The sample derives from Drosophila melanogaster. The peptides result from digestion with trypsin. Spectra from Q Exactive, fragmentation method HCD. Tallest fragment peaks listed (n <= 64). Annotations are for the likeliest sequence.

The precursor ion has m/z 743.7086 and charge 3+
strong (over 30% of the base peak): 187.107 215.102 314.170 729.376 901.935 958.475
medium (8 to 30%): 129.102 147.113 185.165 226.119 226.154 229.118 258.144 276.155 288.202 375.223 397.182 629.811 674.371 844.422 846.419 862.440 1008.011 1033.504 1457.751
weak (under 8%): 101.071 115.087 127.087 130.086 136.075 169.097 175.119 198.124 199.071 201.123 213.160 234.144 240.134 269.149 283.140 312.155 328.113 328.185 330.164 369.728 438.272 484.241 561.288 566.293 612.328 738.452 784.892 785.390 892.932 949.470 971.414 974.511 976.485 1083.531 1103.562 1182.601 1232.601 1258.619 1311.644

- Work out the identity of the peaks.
  147.113: y1, 276.155: y2, 375.223: y3, 561.288: y5, 674.371: y6, 846.419: y8, 974.511: y9, 1103.562: y10, 1232.601: y11, 1457.751: y13, 729.376: y13^2, 844.422: y15^2, 901.935: y16^2, 958.475: y17^2, 1008.011: y18^2, 215.102: b2, 314.170: b3, 129.102: y1-18, 130.086: y1-17, 258.144: y2-18, 784.892: y14-18^2, 785.390: y14-17^2, 892.932: y16-18^2, 949.470: y17-18^2, 187.107: a2, 185.165: VI-28 internal, 201.123: ID-28 internal, 213.160: VI internal, 226.154: PK internal, 229.118: ID internal, 312.155: IDT-18 internal, 328.185: VID internal, 330.164: IDT internal, 484.241: EPKE internal

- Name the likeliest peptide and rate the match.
  DVVIDTEPKEEKGDLGEVEK, 99%

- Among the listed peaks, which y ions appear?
  y1, y2, y3, y5, y6, y8, y9, y10, y11, y13, y15, y16, y17 and y18.

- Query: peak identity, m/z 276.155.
  What appears at m/z 276.155 is y2, namely the last 2 residues (EK), charge 1+.

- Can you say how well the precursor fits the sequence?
  The deviation from the calculated m/z of 743.7093 is -0.9 ppm.